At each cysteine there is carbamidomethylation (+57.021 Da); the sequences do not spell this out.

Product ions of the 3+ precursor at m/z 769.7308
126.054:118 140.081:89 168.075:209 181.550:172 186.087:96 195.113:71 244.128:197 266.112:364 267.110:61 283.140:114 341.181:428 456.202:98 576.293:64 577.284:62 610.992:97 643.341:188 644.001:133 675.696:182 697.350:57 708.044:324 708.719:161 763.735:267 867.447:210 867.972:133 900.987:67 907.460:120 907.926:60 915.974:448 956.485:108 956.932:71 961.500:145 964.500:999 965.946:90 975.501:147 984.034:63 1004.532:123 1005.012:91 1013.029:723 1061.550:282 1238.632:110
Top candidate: QGPPPPPQGGRPHRPPQGQPPQ [high, 90%]
Modified residues: none | Chemical formula: C101H155N35O28 | Calculated monoisotopic mass: 2306.1781 Da | Precursor error: -3.3 ppm | Source protein: Basic salivary proline-rich protein 3 (PRB3, Q04118) | Residues: 330-351 | Taxon: Homo sapiens | Precursor neutral mass: 2306.171 Da | Order not fixed by the main ion series: Q1-G2, P7-R11, P12-H13, R14-Q19, P21-Q22
Identified fragments: 168.075 b2-H2O; 186.087 b2; 195.113 internal PP; 244.128 y2; 266.112 b3-NH3; 283.140 b3; 341.181 y3; 763.735 prec-H2O+++; 867.447 y16++; 907.460 y17-NH3++; 915.974 y17++; 964.500 y18++; 975.501 b19-NH3++; 1004.532 y9; 1013.029 y19++; 1061.550 y20++; 1238.632 y11

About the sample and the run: Origin (species): Homo sapiens. The sample: material: tear fluid; extract: endogenous peptides (10 kDa filtrate). No protease digestion was performed before the peptides were measured. MS instrument: Orbitrap Eclipse | fragmentation: HCD.